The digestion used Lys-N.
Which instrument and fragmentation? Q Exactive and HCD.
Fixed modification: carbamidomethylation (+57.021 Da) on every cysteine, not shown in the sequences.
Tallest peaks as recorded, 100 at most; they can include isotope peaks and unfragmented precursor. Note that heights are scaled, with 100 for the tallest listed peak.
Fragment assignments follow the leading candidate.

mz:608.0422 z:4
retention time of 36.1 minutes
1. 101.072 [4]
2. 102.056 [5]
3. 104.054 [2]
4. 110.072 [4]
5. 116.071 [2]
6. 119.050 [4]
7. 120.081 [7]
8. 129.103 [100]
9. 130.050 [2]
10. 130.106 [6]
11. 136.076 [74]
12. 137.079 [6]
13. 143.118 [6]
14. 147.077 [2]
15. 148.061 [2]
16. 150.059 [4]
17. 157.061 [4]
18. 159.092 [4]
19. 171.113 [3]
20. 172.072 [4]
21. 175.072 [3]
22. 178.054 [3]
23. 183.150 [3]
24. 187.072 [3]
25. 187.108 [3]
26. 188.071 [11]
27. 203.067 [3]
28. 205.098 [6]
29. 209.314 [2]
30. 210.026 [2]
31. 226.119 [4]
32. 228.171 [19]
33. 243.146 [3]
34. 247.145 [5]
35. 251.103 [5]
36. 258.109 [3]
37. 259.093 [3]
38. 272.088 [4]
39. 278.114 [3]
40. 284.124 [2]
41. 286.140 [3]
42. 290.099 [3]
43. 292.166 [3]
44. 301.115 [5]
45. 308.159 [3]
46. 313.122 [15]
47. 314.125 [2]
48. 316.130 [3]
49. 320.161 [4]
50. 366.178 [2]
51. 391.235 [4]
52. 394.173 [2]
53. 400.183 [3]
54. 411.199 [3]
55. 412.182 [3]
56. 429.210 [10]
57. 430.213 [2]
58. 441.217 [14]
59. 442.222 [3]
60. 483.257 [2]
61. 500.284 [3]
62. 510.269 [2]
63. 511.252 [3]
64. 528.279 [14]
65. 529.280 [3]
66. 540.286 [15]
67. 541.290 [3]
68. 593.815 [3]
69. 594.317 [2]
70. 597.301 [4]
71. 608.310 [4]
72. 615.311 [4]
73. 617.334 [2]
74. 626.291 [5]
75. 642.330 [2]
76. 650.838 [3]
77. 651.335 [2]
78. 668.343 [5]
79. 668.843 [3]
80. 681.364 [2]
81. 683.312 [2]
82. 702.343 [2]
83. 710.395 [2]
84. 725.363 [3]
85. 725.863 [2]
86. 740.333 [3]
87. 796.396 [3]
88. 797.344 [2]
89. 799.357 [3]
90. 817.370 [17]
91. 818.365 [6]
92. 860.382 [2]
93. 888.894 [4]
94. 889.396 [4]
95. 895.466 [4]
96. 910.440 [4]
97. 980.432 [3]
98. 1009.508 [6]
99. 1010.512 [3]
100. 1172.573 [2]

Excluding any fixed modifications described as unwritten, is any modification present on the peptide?
Negative.

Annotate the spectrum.
y(1) +M 150.059, y(2) +Y 313.122, y(3) +K 441.217, y(4) +V 540.286, y(6) +GI 710.395, y(12)^2+ 668.343, y(13)^2+ +N 725.363, b(2) +KN 243.146, b(4) +GE 429.210, b(5) +V 528.279, b(6) +S 615.311, b(6)^2+ 308.159, b(7) +S 702.343, b(8) +D 817.370, b(9) +Y 980.432, b(16)^2+ 860.382, b(17)^2+ +G 888.894, b(2)-17 226.119, b(4)-18 411.199, b(4)-17 412.182, b(5)-18 510.269, b(5)-17 511.252, b(6)-18 597.301, b(8)-18 799.357, b(8)-18^2+ 400.183, a(5) 500.284, int GI-28 143.118, int SS-28 147.077, int SS-18 157.061, int GI 171.113, int NG 172.072, int SS 175.072, int GE 187.072, int VS 187.108, int SD 203.067, int VK 228.171, int SSD-18 272.088, int YN 278.114, int GEV 286.140, int SSD 290.099, int KY 292.166, int NGE 301.115, int VKY 391.235, int PREADG 626.291, immonium E 102.056, immonium M 104.054, immonium Y 136.076, immonium Y isotope 137.079, y(2) isotope 314.125, b(4) isotope 430.213, y(3) isotope 442.222, b(5) isotope 529.280, y(4) isotope 541.290, y(12)^2+ isotope 668.843, y(13)^2+ isotope 725.863, b(17)^2+ isotope 889.396

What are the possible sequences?
KNGEVSSDYNGPREADGIVKYM
Reliability: 99%

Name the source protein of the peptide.
Uncharacterized protein (BOX15_Mlig005470g1, A0A267GML3), residues 102 to 123 (shared; other genes: 1).

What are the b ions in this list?
b2, b4, b5, b6, b7, b8, b9, b16 and b17.

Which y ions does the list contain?
y1, y2, y3, y4, y6, y12 and y13.

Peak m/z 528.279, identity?
Identity of m/z 528.279: b(5) - the first 5 residues (KNGEV), charge 1+.